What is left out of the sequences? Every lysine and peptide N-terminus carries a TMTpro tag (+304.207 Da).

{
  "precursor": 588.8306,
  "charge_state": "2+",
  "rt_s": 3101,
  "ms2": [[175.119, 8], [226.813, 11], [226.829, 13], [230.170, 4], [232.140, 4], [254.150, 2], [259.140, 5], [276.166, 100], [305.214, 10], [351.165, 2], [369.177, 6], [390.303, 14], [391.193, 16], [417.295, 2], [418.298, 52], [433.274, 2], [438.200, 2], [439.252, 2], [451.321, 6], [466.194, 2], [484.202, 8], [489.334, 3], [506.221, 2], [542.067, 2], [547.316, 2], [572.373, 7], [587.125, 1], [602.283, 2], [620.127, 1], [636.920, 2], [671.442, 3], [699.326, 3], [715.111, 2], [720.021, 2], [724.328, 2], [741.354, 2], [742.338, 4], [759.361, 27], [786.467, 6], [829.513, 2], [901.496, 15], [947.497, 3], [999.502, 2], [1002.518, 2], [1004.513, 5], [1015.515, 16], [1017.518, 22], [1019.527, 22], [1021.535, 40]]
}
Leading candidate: LPGVN(+0.98)DTR
Conf.: confident, 99%
Modified residues: deamidation on N5
Theoretical neutral mass: 1175.6471 Da
Precursor mass error: -0.4 ppm
Intensity explained: 61%
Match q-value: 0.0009
Precursor neutral mass: 1175.647 Da
Residues the ladder does not order: P2-G3
Peak identities:
175.119,y1
254.150,int PGV
259.140,y2-NH3
276.166,y2
305.214,intact tag
369.177,int PGVN(+0.98)
390.303,a1
391.193,y3
418.298,b1
484.202,int PGVN(+0.98)D
506.221,y4
572.373,b3
671.442,b4
741.354,y7-H2O
742.338,y7-NH3
759.361,y7
786.467,b5
901.496,b6

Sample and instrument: enzyme=trypsin. Data acquired on Orbitrap Fusion Lumos.